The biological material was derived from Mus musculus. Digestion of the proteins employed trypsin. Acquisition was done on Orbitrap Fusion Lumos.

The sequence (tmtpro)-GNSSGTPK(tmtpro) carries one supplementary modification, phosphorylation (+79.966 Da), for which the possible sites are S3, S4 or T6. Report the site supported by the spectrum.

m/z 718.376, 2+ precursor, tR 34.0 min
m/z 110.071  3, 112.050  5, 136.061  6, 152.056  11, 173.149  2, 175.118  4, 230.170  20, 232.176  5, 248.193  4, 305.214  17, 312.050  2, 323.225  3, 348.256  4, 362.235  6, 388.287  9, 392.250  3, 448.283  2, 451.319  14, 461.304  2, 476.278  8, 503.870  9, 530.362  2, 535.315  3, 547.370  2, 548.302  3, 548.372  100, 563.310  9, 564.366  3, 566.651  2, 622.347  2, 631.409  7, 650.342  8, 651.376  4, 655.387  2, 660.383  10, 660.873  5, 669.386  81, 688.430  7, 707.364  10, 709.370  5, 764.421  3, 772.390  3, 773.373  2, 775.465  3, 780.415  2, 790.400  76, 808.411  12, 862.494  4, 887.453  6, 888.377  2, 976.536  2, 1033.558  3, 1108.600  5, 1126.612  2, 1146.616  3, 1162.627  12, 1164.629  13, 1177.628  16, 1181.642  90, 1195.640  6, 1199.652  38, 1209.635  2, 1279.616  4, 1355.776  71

(tmtpro)-GNSSGT(ph)PK(tmtpro), modified at T6. A modification at T6 accounts for b4 at 650.342 and b5 at 707.364, whereas one at S4 does not. T6 accounts for b3 at 563.310, b4 at 650.342 and b5 at 707.364, which S3 cannot do.

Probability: 99%
Fragment assignments: {"305.214": "tag ion", "362.235": "b1", "448.283": "a2", "451.319": "y1", "476.278": "b2", "530.362": "y2-H2O", "535.315": "a3", "548.372": "y2", "563.310": "b3", "622.347": "a4", "631.409": "y3-H3PO4", "650.342": "b4", "669.386": "parent-H3PO4++", "688.430": "y4-H3PO4", "707.364": "b5", "709.370": "parent-H2O++", "775.465": "y5-H3PO4", "790.400": "b6-H3PO4", "862.494": "y6-H3PO4", "887.453": "b7-H3PO4", "888.377": "b6", "976.536": "y7-H3PO4"}